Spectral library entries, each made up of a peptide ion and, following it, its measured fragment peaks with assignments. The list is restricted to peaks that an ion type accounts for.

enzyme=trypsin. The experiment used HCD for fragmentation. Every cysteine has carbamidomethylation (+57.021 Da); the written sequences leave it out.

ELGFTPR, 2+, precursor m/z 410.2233
143.118; 3 <LG-CO internal>,
158.093; 4 <y1-NH3>,
171.112; 3 <LG internal>,
175.119; 16 <y1>,
177.103; 20 <GF-CO internal>,
205.097; 4 <GF internal>,
215.139; 47 <a2>,
225.123; 15 <b2-H2O>,
231.113; 3 <FT-H2O internal>,
249.124; 8 <FT internal>,
255.145; 20 <y2-NH3>,
272.172; 32 <y2>,
280.154; 12 <y5-H2O 2+>,
356.194; 11 <y3-NH3>,
373.219; 43 <y3>,
502.281; 4 <y4-H2O>,
520.291; 12 <y4>,
559.304; 8 <y5-H2O>,
577.309; 100 <y5>,
690.389; 4 <y6>
Confidence: secure

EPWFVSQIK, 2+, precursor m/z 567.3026
147.112; 18 <y1>,
159.092; 100 <W immonium>,
199.108; 11 <a2>,
209.092; 33 <b2-H2O>,
216.098; 29 <SQ internal>,
219.149; 4 <FV-CO internal>,
247.145; 8 <FV internal>,
260.197; 26 <y2>,
284.139; 8 <PW internal>,
297.156; 10 <VSQ-H2O internal>,
306.160; 35 <WF-CO internal>,
315.166; 12 <VSQ internal>,
329.184; 8 <SQI internal>,
334.156; 12 <WF internal>,
371.227; 3 <y3-NH3>,
395.171; 80 <b3-H2O>,
445.744; 16 <y7-NH3 2+>,
462.234; 3 <FVSQ internal>,
475.287; 84 <y4>,
542.238; 5 <b4-H2O>,
556.339; 3 <y5-H2O>,
558.299; 3 <precursor-H2O 2+>,
574.356; 69 <y5>,
721.423; 70 <y6>,
907.505; 30 <y7>
Confidence: secure

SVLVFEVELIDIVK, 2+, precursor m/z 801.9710
147.112; 15 <y1>,
159.113; 47 <a2>,
185.165; 18 <VL-CO internal>,
187.108; 77 <b2>,
201.123; 19 <EV-CO internal>,
213.160; 20 <VL internal>,
229.118; 14 <EV internal>,
300.192; 100 <b3>,
376.190; 12 <VFE internal>,
474.294; 19 <y4>,
587.376; 22 <y5>,
700.461; 17 <y6>,
829.506; 16 <y7>,
928.578; 26 <y8>,
1204.684; 68 <y10>
Confidence: secure

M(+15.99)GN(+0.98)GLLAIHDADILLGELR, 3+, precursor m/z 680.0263
141.065; 10 <b2-CH4SO>,
175.119; 23 <y1>,
177.070; 21 <a2>,
199.180; 9 <LL-CO internal>,
205.064; 26 <b2>,
227.175; 6 <LL internal>,
253.093; 20 <HD internal>,
271.177; 5 <y2-NH3>,
284.198; 4 <GLL internal>,
286.140; 6 <N(+0.98)GL internal>,
288.203; 49 <y2>,
366.179; 4 <IHD internal>,
426.199; 12 <b5-CH4SO>,
437.216; 5 <AIHD internal>,
439.159; 16 <HDAD internal>,
474.267; 72 <y4>,
490.198; 4 <b5>,
539.285; 11 <b6-CH4SO>,
587.351; 78 <y5>,
610.321; 26 <b7-CH4SO>,
613.278; 6 <b12 2+>,
626.338; 67 <y11 2+>,
658.693; 24 <precursor-CH4SO 3+>,
659.029; 40 <precursor-CH4SO 3+ isotope>,
682.876; 5 <y12 2+>,
700.434; 66 <y6>,
718.402; 15 <y13 2+>,
718.906; 15 <y13 2+ isotope>,
723.400; 23 <b8-CH4SO>,
774.938; 17 <y14 2+>,
813.521; 53 <y7>,
859.995; 13 <y16 2+>,
860.492; 18 <y16 2+ isotope>,
906.457; 5 <b9-H2O>,
917.513; 13 <y17 2+>,
928.543; 36 <y8>,
946.014; 18 <y18 2+>,
946.519; 26 <y18 2+ isotope>,
999.586; 62 <y9>,
1114.609; 100 <y10>,
1225.555; 5 <b12>,
1251.670; 77 <y11>,
1364.745; 20 <y12>,
1435.794; 15 <y13>,
1436.788; 16 <y13 isotope>
Confidence: secure

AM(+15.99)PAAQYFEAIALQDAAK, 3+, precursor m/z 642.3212
141.102; 5 <PA-CO internal>,
147.113; 17 <y1>,
157.134; 19 <AI-CO internal>,
169.097; 18 <PA internal>,
185.128; 21 <AI internal>,
200.103; 4 <AQ internal>,
201.123; 11 <y2-NH3>,
218.149; 10 <y2>,
219.080; 36 <b2>,
240.135; 17 <PAA internal>,
242.150; 9 <LQ internal>,
244.093; 20 <QD internal>,
256.166; 5 <AIA internal>,
258.109; 8 <DAA internal>,
277.119; 22 <FE internal>,
289.186; 21 <y3>,
348.156; 9 <FEA internal>,
357.178; 13 <LQD internal>,
368.193; 34 <PAAQ internal>,
387.171; 10 <b4>,
404.216; 21 <y4>,
428.215; 9 <ALQD internal>,
440.182; 8 <YFE internal>,
458.208; 16 <b5>,
514.267; 4 <y5-H2O>,
515.243; 14 <y5-NH3>,
522.269; 9 <b6-CH4SO>,
531.254; 18 <PAAQY internal>,
532.274; 36 <y5>,
586.263; 43 <b6>,
645.357; 68 <y6>,
678.321; 11 <PAAQYF internal>,
685.329; 13 <b7-CH4SO>,
716.392; 100 <y7>,
732.301; 8 <b7-NH3>,
749.328; 51 <b7>,
829.474; 49 <y8>,
896.402; 10 <b8>,
900.517; 37 <y9>,
1025.447; 11 <b9>,
1029.556; 27 <y10>,
1096.479; 13 <b10>,
1176.628; 14 <y11>,
1339.679; 4 <y12>
Confidence: secure